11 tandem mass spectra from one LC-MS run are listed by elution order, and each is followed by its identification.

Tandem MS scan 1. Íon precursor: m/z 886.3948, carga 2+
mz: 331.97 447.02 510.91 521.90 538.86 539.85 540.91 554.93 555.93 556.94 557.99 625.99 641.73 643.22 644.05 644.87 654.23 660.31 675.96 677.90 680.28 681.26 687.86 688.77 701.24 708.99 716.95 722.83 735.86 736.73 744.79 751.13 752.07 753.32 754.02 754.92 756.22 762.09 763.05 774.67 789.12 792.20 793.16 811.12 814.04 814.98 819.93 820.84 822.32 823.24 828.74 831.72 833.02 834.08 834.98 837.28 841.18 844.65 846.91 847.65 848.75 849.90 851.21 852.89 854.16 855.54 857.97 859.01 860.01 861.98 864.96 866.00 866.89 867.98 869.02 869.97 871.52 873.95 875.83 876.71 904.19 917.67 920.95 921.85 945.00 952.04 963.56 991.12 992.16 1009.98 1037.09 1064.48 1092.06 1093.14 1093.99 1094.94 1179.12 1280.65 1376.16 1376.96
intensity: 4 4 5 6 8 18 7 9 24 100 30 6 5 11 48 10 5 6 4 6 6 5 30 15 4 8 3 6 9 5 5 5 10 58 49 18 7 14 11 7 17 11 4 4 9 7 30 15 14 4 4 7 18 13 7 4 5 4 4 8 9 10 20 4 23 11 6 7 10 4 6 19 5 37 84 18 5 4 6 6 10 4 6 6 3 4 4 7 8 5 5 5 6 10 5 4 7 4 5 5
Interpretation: STSESTSTSAASEVDGGAK
Posterior probability: 90%
Other candidates: none
Modified residues: none; Theoretical neutral mass: 1770.7755 Da
Peak assignments:
867.98: b9
833.02: y9
762.09: y8
792.20: y17^2+
904.19: y10
992.16: b11-18
1179.12: y13
991.12: y11
331.97: y4
447.02: y5

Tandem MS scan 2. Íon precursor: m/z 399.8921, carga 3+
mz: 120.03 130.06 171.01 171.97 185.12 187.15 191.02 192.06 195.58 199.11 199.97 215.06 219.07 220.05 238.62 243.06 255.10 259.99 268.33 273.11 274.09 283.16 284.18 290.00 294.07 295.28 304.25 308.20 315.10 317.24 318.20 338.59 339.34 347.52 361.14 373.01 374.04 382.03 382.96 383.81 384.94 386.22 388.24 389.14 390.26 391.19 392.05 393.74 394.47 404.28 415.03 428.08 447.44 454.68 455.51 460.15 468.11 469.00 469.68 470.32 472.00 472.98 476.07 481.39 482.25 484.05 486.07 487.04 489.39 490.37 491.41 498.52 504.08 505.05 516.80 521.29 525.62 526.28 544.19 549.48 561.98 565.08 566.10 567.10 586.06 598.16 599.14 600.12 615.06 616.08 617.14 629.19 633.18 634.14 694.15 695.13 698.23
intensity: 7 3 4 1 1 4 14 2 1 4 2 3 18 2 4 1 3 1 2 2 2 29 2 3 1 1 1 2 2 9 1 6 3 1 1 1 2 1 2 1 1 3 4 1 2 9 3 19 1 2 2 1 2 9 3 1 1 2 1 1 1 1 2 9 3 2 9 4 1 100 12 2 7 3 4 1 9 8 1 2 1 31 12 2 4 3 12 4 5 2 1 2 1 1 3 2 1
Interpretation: FAATIEPAHLK
Posterior probability: 99%
Other candidates: none
Modified residues: none; Theoretical neutral mass: 1196.6554 Da
Peak assignments:
490.37: y9^2+
565.08: y5
283.16: y5^2+
393.74: prec-18^3+
219.07: b2
191.02: a2
566.10: y5 iso1
391.19: b4
525.62: y10^2+
454.68: y8^2+
317.24: b6^2+
481.39: y9-18^2+
504.08: b5
694.15: y6
505.05: b5 iso1
290.00: b3
392.05: b4 iso1
404.28: y7^2+
695.13: y6 iso1

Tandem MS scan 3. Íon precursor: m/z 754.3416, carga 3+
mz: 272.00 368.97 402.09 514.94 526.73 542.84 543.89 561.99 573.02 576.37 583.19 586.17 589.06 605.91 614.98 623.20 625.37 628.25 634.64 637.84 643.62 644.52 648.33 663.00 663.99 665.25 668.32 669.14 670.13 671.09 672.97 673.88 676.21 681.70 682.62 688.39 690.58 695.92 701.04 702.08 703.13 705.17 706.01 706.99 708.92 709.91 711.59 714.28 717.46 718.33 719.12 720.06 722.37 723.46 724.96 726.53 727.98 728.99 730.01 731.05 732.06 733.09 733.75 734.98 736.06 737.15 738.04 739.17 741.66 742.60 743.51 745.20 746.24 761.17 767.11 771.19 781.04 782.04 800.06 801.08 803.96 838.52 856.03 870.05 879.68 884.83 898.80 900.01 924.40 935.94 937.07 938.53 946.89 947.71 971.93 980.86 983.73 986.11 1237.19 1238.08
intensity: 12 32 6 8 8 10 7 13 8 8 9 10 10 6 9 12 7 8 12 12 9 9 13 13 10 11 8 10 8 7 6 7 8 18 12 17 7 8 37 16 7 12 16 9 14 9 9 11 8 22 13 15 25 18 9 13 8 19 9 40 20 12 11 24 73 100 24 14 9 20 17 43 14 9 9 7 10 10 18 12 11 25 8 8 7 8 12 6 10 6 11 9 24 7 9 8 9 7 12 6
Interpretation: VTTYGESHGGGVGC[Carbamidomethyl]VVDGC[Carbamidomethyl]PPR
Posterior probability: 99%
Other candidates: none
Modified residues: carbamidomethylation on C14 and carbamidomethylation on C19; Theoretical neutral mass: 2260.0001 Da
Peak assignments:
731.05: b15^2+
701.04: y6
368.97: y3
946.89: b19^2+
800.06: y7
702.08: y6 iso1
720.06: b7-18
898.80: y18^2+
801.08: y7 iso1
272.00: y2
665.25: y13^2+
586.17: y5
870.05: y17^2+
573.02: b12^2+

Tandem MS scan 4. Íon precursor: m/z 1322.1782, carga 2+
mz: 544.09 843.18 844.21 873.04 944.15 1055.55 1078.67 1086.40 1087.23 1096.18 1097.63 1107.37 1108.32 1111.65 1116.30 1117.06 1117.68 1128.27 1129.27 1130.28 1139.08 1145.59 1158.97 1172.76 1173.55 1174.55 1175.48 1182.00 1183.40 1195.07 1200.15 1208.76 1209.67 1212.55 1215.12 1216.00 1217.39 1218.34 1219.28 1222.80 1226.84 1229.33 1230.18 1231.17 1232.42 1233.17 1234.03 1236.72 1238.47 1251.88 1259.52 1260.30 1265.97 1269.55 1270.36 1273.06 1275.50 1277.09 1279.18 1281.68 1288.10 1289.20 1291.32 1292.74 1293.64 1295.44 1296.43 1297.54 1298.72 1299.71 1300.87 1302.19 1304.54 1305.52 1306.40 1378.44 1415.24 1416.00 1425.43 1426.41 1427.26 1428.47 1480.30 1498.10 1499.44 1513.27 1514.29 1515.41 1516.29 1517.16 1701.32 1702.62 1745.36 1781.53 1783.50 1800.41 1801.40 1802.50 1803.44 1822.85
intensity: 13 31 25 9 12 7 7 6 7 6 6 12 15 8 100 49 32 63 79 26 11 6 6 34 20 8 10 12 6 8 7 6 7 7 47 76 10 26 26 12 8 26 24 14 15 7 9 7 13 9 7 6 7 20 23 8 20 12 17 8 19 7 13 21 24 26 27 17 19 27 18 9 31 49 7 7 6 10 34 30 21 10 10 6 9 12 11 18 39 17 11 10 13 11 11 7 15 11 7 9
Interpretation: SVLIPSTGSTSTSPVTPSTPTTPNSAR
Posterior probability: 90%
Other candidates: none
Modified residues: none; Theoretical neutral mass: 2642.3399 Da
Peak assignments:
1116.30: y23^2+
1128.27: y11
1172.76: y24^2+
1425.43: y14
843.18: y8
1426.41: y14 iso1
1218.34: b13
1229.33: y12
1230.18: y12 iso1
1515.41: b16
544.09: y5
944.15: y9

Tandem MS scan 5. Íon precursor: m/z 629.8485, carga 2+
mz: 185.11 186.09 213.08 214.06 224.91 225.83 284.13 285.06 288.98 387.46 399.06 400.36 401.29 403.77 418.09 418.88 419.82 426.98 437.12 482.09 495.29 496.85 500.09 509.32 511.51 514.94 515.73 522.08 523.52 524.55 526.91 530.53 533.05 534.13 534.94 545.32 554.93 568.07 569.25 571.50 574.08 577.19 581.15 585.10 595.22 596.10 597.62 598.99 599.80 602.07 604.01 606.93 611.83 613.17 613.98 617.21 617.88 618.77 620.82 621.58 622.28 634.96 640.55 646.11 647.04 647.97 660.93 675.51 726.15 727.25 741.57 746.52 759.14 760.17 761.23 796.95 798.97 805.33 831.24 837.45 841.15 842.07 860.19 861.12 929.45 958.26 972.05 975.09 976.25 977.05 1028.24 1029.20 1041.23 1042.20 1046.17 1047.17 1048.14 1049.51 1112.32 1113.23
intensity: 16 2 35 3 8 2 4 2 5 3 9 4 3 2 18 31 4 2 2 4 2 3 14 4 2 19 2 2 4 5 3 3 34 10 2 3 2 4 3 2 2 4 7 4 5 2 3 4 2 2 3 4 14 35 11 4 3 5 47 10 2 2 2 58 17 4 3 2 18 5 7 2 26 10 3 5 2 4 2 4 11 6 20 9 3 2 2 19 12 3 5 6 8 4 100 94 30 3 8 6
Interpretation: LVADTLLDEAAK
Posterior probability: 99%
Other candidates: none
Modified residues: none; Theoretical neutral mass: 1257.6816 Da
Peak assignments:
1046.17: y10
646.11: y6
620.82: prec-18^2+
613.17: b6
213.08: b2
533.05: y5
759.14: y7
860.19: y8
975.09: y9
726.15: b7
418.09: y4
647.04: y6 iso1
185.11: a2
500.09: b5
976.25: y9 iso1
841.15: b8
613.98: b6 iso1
760.17: y7 iso1
534.13: y5 iso1
399.06: b4
861.12: y8 iso1
1112.32: b11
1041.23: b10
842.07: b8 iso1
1113.23: b11 iso1
727.25: b7 iso1
595.22: b6-18
1028.24: y10-18
288.98: y3
1042.20: b10 iso1
482.09: b5-18
284.13: b3
958.26: y9-17
596.10: b6-18 iso1

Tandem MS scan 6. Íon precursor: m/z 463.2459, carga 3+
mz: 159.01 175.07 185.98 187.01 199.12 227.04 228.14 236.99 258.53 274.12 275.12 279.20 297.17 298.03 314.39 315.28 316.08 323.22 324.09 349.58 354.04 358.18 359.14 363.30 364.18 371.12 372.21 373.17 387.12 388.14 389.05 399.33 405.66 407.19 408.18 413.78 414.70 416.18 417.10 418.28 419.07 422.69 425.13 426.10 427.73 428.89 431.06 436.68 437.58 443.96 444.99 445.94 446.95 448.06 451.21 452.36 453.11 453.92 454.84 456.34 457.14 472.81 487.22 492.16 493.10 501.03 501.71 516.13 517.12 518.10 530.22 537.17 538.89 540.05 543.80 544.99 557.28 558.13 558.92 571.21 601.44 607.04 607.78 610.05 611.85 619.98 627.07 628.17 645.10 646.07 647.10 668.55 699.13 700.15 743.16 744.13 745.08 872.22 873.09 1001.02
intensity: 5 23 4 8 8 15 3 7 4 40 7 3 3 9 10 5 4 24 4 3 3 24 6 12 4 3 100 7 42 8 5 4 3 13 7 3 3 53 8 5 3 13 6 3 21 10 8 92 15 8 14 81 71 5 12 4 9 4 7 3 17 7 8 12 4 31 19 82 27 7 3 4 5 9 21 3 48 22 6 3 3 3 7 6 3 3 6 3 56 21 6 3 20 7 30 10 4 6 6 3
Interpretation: GKEELWEEIVR
Posterior probability: 99%
Other candidates: none
Modified residues: none; Theoretical neutral mass: 1386.7143 Da
Peak assignments:
372.21: b6^2+
436.68: b7^2+
516.13: y4
645.10: y5
416.18: y6^2+
557.28: b5
387.12: y3
274.12: y2
501.03: b8^2+
743.16: b6
517.12: y4 iso1
323.22: y5^2+
175.07: y1
558.13: b5 iso1
427.73: b7-18^2+
646.07: y5 iso1
457.14: prec-18^3+
407.19: y6-18^2+
363.30: b6-18^2+
492.16: b8-18^2+
744.13: b6 iso1
298.03: b3-17
443.96: b4
388.14: y3 iso1
472.81: y7^2+
872.22: b7
159.01: Imm-W
185.98: b2
537.17: y8^2+

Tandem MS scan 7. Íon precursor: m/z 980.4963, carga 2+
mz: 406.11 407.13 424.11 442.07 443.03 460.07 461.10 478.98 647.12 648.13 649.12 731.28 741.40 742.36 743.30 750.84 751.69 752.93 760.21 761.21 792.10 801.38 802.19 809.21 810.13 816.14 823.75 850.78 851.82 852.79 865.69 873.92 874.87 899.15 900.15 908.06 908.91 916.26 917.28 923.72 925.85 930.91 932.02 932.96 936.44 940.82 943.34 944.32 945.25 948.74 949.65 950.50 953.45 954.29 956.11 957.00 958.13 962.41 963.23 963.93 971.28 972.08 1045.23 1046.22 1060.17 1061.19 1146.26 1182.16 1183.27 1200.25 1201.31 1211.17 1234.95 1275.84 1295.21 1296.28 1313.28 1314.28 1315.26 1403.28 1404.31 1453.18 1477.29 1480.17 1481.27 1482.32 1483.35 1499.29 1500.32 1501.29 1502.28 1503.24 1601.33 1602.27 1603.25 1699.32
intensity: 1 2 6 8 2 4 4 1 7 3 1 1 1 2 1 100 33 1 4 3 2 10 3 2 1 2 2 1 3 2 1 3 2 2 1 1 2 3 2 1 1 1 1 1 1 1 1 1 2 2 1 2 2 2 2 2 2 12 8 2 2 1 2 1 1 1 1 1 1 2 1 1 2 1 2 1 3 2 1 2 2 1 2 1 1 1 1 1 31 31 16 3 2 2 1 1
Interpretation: GSLTTPPC[Carbamidomethyl]TEGVIWTVNK
Posterior probability: 99%
Other candidates: none
Modified residues: carbamidomethylation on C8; Theoretical neutral mass: 1958.9772 Da
Peak assignments:
750.84: y13^2+
1500.32: y13
1501.29: y13 iso1
801.38: y14^2+
442.07: b5-18
647.12: y5
461.10: y4
460.07: b5
760.21: y6
851.82: y15^2+
648.13: y5 iso1
916.26: y8
1313.28: b13
1200.25: b12
1314.28: b13 iso1
971.28: prec-18^2+
917.28: y8 iso1
1201.31: b12 iso1

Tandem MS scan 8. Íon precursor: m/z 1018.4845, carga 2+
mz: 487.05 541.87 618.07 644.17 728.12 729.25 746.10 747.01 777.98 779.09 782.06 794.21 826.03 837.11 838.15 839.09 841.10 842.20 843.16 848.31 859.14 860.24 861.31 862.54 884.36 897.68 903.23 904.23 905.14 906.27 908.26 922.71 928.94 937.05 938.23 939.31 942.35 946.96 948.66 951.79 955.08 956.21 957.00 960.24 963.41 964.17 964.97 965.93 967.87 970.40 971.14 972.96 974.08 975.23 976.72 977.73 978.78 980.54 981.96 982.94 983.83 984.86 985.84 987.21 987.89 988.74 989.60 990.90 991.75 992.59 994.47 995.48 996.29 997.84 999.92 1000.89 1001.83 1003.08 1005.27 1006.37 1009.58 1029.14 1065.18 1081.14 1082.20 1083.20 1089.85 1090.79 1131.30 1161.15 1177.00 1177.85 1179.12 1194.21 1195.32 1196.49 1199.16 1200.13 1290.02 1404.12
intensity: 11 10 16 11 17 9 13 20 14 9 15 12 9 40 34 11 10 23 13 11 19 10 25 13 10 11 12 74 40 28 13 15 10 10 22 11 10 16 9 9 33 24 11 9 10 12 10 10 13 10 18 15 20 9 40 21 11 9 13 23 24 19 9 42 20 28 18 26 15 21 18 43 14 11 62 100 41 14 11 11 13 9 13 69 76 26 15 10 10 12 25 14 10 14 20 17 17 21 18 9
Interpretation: IIQGDAEDLPFPTDYADR
Posterior probability: 90%
Other candidates: none
Modified residues: none; Theoretical neutral mass: 2034.9535 Da
Peak assignments:
1081.14: y9
837.11: y7
955.08: b9
956.21: b9 iso1
842.20: b8
938.23: b9-17
1194.21: y10
843.16: b8 iso1
939.31: b9-17 iso1

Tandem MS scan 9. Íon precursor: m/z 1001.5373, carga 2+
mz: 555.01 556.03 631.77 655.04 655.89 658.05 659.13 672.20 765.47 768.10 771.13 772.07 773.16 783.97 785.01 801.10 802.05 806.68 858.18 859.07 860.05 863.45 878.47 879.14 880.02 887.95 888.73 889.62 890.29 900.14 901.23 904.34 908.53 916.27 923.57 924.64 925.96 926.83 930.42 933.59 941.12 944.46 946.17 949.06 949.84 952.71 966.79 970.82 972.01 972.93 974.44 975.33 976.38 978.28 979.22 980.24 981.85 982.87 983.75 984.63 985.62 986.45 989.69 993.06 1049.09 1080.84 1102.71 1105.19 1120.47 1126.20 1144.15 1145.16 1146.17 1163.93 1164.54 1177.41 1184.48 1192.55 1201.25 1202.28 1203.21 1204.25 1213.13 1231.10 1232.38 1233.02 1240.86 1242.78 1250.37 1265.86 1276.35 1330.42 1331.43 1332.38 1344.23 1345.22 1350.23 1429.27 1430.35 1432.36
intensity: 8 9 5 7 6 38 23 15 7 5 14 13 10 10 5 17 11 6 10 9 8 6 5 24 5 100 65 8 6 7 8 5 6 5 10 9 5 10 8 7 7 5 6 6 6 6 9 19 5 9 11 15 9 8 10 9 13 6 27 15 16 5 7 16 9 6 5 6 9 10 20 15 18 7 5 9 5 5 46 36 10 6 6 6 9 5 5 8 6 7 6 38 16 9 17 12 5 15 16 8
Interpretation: LNPTFVEGPFELPLSSVR
Posterior probability: 90%
Other candidates: none
Modified residues: none; Theoretical neutral mass: 2001.0571 Da
Peak assignments:
887.95: y16^2+
1201.25: y11
658.05: y6
1330.42: y12
1202.28: y11 iso1
1144.15: y10
1344.23: b12
801.10: b7
1331.43: y12 iso1
1430.35: y13 iso1
1429.27: y13
1145.16: y10 iso1
672.20: b6
771.13: y7
1345.22: b12 iso1
858.18: b8
783.97: b7-17
556.03: b5-17
555.01: b5-18
655.04: b6-17
900.14: y8
785.01: b7-17 iso1

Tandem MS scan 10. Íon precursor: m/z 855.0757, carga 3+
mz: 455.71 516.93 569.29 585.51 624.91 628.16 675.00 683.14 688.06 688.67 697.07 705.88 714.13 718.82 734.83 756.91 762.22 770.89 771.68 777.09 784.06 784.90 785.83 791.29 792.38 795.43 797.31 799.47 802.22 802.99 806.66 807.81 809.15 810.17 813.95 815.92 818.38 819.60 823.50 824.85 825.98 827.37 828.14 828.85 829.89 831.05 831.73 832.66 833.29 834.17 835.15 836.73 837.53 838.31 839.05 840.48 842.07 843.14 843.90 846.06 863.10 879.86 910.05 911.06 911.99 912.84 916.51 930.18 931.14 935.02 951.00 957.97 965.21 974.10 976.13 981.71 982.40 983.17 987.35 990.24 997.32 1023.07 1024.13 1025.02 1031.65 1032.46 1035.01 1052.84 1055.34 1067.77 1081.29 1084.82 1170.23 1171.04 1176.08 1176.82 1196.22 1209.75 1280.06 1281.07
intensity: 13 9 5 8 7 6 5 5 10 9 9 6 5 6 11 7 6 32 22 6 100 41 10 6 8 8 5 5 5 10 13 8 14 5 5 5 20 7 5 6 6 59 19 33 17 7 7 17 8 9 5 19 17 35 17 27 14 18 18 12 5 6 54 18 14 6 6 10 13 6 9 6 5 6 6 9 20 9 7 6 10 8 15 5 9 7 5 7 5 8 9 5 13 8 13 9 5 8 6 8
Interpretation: AAEMITQTFGETLFLPETEC[Carbamidomethyl]FK
Posterior probability: 90%
Other candidates: none
Modified residues: carbamidomethylation on C20; Theoretical neutral mass: 2562.2022 Da
Peak assignments:
827.37: b15^2+
910.05: y15^2+
770.89: b14^2+
818.38: b15-18^2+ or a8
455.71: y7^2+
1081.29: y18^2+
974.10: y16^2+

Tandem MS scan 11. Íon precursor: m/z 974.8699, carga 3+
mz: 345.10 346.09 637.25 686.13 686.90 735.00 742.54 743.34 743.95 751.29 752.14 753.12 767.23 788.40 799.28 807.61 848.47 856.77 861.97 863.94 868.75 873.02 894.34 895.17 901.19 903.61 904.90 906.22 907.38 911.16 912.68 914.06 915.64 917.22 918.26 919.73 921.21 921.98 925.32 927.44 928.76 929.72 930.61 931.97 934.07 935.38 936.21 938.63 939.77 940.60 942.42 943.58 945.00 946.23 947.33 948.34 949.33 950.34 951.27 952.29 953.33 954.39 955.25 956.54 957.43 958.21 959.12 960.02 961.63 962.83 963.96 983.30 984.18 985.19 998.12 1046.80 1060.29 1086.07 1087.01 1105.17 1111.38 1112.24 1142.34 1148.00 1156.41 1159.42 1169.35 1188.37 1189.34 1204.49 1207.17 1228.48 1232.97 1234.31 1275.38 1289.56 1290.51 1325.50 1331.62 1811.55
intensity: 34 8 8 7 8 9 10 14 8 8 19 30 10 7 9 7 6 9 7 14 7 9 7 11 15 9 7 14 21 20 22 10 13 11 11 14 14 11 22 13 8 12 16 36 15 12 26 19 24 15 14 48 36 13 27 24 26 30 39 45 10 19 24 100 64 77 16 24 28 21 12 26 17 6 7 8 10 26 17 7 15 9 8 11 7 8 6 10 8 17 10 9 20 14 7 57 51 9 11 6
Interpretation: LFNDYVPNPVLVIIDVQPEELGIPTK
Posterior probability: 90%
Other candidates: none
Modified residues: none; Theoretical neutral mass: 2921.5790 Da
Peak assignments:
1289.56: b23^2+
931.97: y17^2+
345.10: y3
961.63: b17-18^2+
1086.07: y20^2+
983.30: y9
984.18: y9 iso1
1111.38: y10
743.34: b13^2+
1148.00: b20^2+
1331.62: y24^2+
1112.24: y10 iso1
1325.50: y12
1159.42: b10

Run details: Proteolysis: trypsin. Ions fragmented via CID. Fragments were measured at unit resolution, so match them within 0.5 m/z.